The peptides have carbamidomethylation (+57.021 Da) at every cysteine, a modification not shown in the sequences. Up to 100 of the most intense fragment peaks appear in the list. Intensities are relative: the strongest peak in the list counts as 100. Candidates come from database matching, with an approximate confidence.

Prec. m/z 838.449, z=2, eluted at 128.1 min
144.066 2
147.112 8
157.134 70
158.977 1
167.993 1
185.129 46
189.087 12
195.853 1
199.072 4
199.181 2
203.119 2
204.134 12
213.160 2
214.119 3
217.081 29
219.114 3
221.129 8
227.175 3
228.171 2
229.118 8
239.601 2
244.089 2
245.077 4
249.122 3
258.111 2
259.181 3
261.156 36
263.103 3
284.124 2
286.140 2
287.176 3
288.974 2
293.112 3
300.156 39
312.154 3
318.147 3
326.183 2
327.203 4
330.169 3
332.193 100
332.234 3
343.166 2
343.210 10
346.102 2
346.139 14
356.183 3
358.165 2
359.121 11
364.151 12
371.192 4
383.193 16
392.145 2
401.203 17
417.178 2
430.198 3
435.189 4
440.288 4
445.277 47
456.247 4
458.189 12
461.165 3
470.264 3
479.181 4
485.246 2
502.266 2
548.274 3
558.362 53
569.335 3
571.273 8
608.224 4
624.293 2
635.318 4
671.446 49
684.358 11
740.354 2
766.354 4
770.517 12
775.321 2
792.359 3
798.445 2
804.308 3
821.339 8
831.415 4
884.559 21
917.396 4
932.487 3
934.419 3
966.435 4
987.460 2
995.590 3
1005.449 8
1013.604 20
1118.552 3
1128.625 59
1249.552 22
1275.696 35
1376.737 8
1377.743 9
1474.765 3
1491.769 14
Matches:
1) ALDTFDENVILIAGGK 99%
Molecular formula: C75H122N18O25
Protein: UDP-N-acetylmuramoylalanine--D-glutamate ligase (murD, Q6MIF8)
Organism: Bdellovibrio bacteriovorus
Order taken from the database: A1-L2
Peak labels: y_4+ (332.193), a_2+ (157.134), y_11+ (1128.625), y_6+ (558.362), y_7+ (671.446), y_5+ (445.277), b_2+ (185.129), b_3+ (300.156), y_3+ (261.156), y_12+ (1275.696), internal-DT (217.081), y_9+ (884.559), y_10+ (1013.604), b_4+ (401.203), b_4-H2O+ (383.193), internal-DTF-H2O (346.139), y_14+ (1491.769), internal-DENV (458.189), y_2+ (204.134), internal-DTF (364.151), internal-DT-CO (189.087), y_8+ (770.517), internal-DEN (359.121), y_13+ isotope (1377.743), y_13+ (1376.737), y_1+ (147.112), internal-LD (229.118), internal-TF-CO (221.129), b_9+ (1005.449), internal-NVI (327.203), internal-NVIL (440.288), internal-DTFD (479.181), internal-DE (245.077), internal-DT-H2O (199.072), internal-ENVI (456.247), y_10-H2O+ (995.590), internal-FD (263.103), b_5+ (548.274), internal-TF (249.122), internal-LDT (330.169), internal-NV (214.119), internal-IL (227.175), internal-LDT-H2O (312.154), internal-FDE (392.145), internal-VI (213.160), internal-IL-CO (199.181)

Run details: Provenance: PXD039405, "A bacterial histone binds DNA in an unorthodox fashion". Sample conditions: organism: Bdellovibrio bacteriovorus; material: cells; extract: whole cell extract; method: Q Exactive, HCD, 120 min gradient. The proteins underwent trypsin digestion. MS2 fragmentation method: HCD.